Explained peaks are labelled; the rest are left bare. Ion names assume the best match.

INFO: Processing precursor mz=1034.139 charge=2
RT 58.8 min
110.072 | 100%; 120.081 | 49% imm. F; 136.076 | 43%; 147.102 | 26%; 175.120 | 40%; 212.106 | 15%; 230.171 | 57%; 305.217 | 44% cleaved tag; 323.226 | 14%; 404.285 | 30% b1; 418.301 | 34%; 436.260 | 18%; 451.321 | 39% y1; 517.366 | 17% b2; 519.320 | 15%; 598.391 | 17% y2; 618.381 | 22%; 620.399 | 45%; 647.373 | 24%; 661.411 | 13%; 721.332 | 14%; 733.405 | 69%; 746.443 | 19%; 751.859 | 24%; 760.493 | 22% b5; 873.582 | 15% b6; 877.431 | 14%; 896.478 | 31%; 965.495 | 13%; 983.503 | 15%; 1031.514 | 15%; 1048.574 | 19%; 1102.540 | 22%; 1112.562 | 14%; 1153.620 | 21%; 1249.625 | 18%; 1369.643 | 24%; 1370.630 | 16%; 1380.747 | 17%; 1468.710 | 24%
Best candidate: [TMTpro]-VISGVLQLGNIAFK[TMTpro]
Match confidence: probable, 90%
Next best: nothing close
Modified residues: a TMTpro tag on the N-terminus and a TMTpro tag on K14 | Calculated mass: 2066.2749 Da | Explained intensity: 21% | Bond coverage: 6 of 13 | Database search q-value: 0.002 | Taxon: Mus musculus | Observed mass: 2066.263 Da

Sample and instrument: The origin of the sample is Mus musculus. Experimental condition: material: medial prefrontal cortex. Enzymatic digestion was performed using trypsin. Instrument = Orbitrap Fusion Lumos.